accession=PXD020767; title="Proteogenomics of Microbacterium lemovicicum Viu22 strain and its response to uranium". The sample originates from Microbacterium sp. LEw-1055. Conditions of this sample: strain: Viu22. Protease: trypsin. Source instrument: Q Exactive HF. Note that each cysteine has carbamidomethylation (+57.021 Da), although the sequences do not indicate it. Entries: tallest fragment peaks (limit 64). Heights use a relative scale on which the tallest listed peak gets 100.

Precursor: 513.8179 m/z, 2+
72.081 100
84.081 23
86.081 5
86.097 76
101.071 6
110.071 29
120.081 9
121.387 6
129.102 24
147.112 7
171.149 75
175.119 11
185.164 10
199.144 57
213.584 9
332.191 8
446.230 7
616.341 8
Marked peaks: 147.112 [y1 +K], 332.191 [y4 +GAG], 446.230 [y5 +N], 616.341 [y7 +GL], 199.144 [b2 +VV], 129.102 [y1-H2O], 171.149 [a2], 72.081 [immonium V], 84.081 [immonium K-NH3], 86.097 [immonium L/I]
ID: VVVLGLNGAGK, 0.99
PTMs: none; Error: -2.0 ppm; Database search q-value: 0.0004; Measured neutral mass: 1025.621 Da; Order taken from the database: V3-L4, G5-L6, G8-G10